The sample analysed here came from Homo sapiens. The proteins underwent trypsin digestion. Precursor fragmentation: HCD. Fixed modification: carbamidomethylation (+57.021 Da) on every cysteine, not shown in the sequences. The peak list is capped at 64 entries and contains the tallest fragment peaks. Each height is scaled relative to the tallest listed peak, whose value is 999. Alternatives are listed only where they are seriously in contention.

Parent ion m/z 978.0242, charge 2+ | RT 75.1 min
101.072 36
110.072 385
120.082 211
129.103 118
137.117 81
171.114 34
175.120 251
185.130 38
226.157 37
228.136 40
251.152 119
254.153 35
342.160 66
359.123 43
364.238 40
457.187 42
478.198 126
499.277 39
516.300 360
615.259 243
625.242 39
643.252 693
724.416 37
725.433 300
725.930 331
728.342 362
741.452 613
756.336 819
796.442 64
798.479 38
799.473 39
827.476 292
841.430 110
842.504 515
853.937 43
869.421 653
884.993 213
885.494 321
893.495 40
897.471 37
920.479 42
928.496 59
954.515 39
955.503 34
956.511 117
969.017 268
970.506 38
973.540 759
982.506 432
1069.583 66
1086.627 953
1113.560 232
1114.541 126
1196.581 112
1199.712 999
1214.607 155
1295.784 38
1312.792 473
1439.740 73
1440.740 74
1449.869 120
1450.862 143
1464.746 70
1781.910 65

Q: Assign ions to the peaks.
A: y(1) (175.120) | y(4) (516.300) | y(6) (741.452) | y(7) (842.504) | y(8) (973.540) | y(9) (1086.627) | y(10) (1199.712) | y(11) (1312.792) | y(12) (1449.869) | y(12)^2+ (725.433) | y(14)^2+ (827.476) | y(15)^2+ (884.993) | b(4) (359.123) | b(6) (643.252) | b(7) (756.336) | b(8) (869.421) | b(9) (982.506) | b(10) (1113.560) | b(11) (1214.607) | b(13) (1439.740) | y(4)-NH3 (499.277) | y(6)-NH3 (724.416) | y(8)-NH3 (956.511) | y(11)-NH3 (1295.784) | b(6)-H2O (625.242) | b(11)-H2O (1196.581) | a(6) (615.259) | a(7) (728.342) | a(8) (841.430) | a(9) (954.515) | precursor-H2O^2+ (969.017) | PK internal (226.157) | HL internal (251.152) | GFH internal (342.160) | HLL internal (364.238) | DGFH internal (457.187) | H immonium (110.072) | F immonium (120.082) | y(12)^2+ M+1 (725.930) | y(15)^2+ M+1 (885.494) | b(13) M+1 (1440.740) | y(12) M+1 (1450.862)

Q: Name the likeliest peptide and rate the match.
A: ADDGFHLLLMTPKPMIR
Reliability: near certain, 99%

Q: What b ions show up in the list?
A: b4, b6, b7, b8, b9, b10, b11 and b13.

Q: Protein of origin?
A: Nucleolar protein 6 (NOL6, Q9H6R4), residues 452 to 468.

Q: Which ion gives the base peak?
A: The ion at m/z 1199.712 is y(10), corresponding to the last 10 residues (LLMTPKPMIR), charge 1+.